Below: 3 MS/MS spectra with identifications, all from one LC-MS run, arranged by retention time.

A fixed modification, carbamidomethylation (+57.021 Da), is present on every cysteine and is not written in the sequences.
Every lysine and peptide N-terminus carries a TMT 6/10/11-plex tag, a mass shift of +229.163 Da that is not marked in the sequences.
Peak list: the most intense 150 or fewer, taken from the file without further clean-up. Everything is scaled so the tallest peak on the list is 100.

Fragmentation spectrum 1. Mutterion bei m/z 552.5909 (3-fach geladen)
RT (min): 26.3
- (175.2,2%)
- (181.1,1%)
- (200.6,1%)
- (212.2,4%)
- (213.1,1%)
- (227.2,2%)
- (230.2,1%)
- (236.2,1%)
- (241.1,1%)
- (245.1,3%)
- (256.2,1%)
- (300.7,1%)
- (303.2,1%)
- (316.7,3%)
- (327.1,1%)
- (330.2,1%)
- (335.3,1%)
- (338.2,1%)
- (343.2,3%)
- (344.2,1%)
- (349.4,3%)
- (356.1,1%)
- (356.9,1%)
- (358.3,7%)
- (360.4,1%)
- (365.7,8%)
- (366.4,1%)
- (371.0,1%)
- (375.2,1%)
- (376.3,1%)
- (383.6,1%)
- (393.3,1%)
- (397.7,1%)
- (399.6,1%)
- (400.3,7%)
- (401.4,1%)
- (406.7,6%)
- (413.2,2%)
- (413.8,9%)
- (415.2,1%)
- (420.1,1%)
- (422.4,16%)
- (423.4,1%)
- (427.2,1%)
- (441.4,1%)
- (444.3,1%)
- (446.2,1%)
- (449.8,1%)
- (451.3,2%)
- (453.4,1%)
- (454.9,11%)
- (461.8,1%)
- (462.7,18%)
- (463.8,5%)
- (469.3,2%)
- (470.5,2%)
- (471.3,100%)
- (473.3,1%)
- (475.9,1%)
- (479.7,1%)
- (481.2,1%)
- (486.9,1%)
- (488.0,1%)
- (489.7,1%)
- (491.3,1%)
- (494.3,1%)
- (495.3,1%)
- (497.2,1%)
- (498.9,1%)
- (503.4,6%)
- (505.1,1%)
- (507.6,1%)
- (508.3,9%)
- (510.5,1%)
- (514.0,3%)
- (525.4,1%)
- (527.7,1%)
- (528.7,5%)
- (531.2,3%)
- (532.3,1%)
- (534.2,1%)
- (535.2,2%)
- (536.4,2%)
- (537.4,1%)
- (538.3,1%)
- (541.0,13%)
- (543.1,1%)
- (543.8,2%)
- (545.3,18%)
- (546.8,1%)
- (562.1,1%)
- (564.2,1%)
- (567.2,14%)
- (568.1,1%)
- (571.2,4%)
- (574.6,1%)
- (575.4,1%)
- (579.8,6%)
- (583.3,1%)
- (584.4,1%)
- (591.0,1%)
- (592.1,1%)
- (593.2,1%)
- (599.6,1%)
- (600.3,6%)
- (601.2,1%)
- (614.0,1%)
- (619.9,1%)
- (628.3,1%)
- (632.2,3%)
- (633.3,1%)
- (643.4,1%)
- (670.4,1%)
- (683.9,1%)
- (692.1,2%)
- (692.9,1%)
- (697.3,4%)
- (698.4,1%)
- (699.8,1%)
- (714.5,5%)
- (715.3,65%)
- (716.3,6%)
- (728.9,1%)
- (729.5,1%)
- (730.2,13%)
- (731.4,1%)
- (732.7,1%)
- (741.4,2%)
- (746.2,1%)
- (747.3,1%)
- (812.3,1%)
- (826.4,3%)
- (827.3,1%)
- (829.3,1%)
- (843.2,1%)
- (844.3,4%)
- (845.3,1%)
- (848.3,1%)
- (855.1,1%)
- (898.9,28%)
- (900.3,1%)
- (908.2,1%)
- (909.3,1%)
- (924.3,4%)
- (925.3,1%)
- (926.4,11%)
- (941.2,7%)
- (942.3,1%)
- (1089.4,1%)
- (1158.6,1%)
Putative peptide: LQEDPNYS[+79.9663]PQR (0.99)
Calculated mass: 1654.7555 Da
Protein: Large proline-rich protein BAG6 (BAG6, P46379)
Fragment assignments: 316.7 [y5-H3PO4^2], 343.2 [b1], 365.7 [y5^2], 400.3 [y3], 401.4 [y3 isotope], 406.7 [b5^2], 413.8 [y6-H2O^2], 422.4 [y7-H3PO4^2 or y6^2], 454.9 [b6-H2O^2], 471.3 [b2 or y7^2], 528.7 [y8^2], 536.4 [b7-H2O^2], 545.3 [b7^2], 567.2 [y4], 568.1 [y4 isotope], 579.8 [b8-H3PO4^2], 600.3 [b3], 601.2 [b3 isotope], 632.2 [y5-H3PO4], 633.3 [y5-H3PO4 isotope], 697.3 [b4-H2O], 698.4 [b4-H2O isotope], 715.3 [b4], 716.3 [b4 isotope], 730.2 [y5], 731.4 [y5 isotope], 826.4 [y6-H2O], 827.3 [y6-H2O isotope], 844.3 [y6], 845.3 [y6 isotope], 926.4 [b6], 941.2 [y7], 942.3 [y7 isotope]

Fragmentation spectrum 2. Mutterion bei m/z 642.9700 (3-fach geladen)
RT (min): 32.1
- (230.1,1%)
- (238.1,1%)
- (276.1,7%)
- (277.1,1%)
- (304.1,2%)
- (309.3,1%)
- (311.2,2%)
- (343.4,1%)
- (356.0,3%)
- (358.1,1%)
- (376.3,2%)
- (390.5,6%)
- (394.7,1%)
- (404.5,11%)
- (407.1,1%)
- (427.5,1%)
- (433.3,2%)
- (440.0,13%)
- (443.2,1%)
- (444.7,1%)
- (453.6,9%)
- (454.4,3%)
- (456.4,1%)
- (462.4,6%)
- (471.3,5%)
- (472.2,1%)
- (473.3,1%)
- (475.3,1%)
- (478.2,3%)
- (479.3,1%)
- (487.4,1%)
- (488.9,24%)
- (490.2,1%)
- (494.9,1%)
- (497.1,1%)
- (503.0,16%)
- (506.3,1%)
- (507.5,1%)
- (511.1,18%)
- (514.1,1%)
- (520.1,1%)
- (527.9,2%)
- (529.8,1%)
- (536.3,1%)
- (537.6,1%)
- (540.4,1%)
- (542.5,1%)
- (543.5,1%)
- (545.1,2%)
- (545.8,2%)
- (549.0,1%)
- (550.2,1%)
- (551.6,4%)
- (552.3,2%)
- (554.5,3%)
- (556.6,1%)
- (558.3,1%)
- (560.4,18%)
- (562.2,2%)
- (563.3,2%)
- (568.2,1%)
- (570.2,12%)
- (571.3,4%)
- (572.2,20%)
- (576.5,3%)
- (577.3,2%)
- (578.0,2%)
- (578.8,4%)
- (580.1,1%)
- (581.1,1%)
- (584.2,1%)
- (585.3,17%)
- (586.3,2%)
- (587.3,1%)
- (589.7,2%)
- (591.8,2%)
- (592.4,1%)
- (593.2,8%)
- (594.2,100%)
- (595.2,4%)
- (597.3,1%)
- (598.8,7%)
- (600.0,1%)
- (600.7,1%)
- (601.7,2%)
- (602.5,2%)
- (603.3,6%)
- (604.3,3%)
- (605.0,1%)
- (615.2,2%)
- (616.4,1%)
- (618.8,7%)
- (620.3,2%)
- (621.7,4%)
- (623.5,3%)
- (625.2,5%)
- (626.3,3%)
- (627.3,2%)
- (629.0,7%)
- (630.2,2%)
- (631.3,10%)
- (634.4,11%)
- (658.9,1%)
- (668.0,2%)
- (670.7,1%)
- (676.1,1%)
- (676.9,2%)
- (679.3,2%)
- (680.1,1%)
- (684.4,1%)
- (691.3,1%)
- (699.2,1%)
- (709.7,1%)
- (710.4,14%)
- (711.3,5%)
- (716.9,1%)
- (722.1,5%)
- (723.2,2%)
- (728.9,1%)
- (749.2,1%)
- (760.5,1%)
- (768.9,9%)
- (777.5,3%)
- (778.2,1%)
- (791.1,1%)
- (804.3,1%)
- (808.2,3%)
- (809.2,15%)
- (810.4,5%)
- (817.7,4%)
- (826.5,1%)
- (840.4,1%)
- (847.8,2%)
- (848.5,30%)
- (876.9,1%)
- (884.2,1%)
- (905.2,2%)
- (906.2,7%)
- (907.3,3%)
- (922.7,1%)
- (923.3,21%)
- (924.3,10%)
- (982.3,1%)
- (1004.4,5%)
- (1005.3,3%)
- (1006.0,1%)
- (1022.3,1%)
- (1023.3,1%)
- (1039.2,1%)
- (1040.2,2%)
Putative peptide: QIVGT[+79.9663]PVNSEDSDTR (0.98)
Calculated mass: 1925.8935 Da
Protein: Deoxynucleotidyltransferase terminal-interacting protein 2 (DNTTIP2, Q5QJE6)
Fragment assignments: 276.1 [y2], 471.3 [b2], 472.2 [b2 isotope], 478.2 [y4], 479.3 [y4 isotope], 511.1 [b8-H3PO4^2], 560.4 [y10^2], 570.2 [b3], 571.3 [b3 isotope], 593.2 [y5], 594.2 [b9-H2O^2], 601.7 [y11-H3PO4^2], 603.3 [b9^2], 618.8 [b10-H3PO4^2], 710.4 [b5-H3PO4], 711.3 [b5-H3PO4 isotope], 768.9 [b12^2], 777.5 [b13-H3PO4^2], 809.2 [y7], 810.4 [y7 isotope], 923.3 [y8], 924.3 [y8 isotope], 1004.4 [b7], 1005.3 [b7 isotope]

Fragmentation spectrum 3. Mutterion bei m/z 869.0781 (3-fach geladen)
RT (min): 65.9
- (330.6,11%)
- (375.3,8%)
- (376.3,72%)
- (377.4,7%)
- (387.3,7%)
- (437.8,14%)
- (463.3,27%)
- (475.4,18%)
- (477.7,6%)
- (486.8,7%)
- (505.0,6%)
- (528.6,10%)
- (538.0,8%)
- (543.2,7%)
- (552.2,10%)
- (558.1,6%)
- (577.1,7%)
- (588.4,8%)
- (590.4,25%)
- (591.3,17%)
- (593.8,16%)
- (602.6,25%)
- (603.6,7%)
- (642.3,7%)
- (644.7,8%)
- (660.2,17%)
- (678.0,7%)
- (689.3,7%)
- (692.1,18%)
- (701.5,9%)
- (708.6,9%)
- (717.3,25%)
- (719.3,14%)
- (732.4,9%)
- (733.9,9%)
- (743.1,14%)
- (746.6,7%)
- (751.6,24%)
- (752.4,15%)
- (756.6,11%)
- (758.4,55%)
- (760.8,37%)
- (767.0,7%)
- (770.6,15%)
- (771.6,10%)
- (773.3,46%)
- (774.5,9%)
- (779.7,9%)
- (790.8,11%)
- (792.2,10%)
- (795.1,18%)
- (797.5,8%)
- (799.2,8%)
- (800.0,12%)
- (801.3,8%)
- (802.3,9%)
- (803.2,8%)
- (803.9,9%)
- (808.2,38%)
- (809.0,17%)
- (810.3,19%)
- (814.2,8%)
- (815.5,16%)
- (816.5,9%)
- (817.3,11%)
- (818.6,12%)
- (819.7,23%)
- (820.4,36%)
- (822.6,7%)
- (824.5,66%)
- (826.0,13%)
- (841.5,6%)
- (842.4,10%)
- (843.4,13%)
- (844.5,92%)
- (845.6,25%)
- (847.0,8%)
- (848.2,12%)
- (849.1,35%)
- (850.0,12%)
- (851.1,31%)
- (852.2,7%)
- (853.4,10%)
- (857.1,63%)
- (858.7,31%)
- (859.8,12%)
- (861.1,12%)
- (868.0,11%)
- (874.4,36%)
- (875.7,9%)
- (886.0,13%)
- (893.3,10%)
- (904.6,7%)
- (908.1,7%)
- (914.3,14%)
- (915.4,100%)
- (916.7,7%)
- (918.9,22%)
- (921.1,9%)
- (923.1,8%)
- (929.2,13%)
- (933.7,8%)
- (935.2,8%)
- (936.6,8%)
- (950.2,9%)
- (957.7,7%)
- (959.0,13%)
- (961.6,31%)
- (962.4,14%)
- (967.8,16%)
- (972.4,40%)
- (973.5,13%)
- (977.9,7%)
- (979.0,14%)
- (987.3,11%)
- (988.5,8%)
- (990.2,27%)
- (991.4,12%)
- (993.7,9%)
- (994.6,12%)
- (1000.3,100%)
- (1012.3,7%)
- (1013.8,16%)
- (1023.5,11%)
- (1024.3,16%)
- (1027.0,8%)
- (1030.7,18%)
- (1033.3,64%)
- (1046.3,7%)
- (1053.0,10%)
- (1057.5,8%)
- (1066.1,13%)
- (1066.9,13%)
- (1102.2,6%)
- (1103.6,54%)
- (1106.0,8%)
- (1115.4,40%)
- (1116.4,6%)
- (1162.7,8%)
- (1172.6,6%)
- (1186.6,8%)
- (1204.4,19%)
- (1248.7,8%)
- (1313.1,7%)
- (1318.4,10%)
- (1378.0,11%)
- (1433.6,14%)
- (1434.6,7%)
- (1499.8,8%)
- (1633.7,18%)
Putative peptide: NSADDEELTNDSLTLS[+79.9663]QSK (0.95)
Calculated mass: 2604.2209 Da
Protein: PHD finger protein 14 (PHF14, O94880)
Fragment assignments: 376.3 [y1], 377.4 [y1 isotope], 387.3 [y5-H3PO4^2], 463.3 [y2], 538.0 [y8-H3PO4^2], 701.5 [y10^2], 717.3 [b11^2], 732.4 [b5], 758.4 [y4], 760.8 [b12^2], 773.3 [y5-H3PO4], 774.5 [y5-H3PO4 isotope], 808.2 [y12^2 or b13-H2O^2], 817.3 [b13^2], 843.4 [b6-H2O], 853.4 [y5-H2O], 874.4 [y6-H3PO4], 915.4 [b15-H2O^2], 959.0 [b16-H3PO4^2], 972.4 [y6], 973.5 [y6 isotope], 1103.6 [b8], 1115.4 [b18^2], 1172.6 [y8], 1186.6 [b9-H2O], 1433.6 [b11], 1434.6 [b11 isotope], 1633.7 [b13]

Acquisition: Sampled organism(s): Homo sapiens. The sample: strain: HEK293T; material: cells; extract: phosphopeptide enrichment (Fe-NTA); fraction: 2. Enzymatic digestion was performed using trypsin. Acquired on Orbitrap Fusion Lumos with CID. Fragment masses are of low resolution, good to about 0.5 m/z.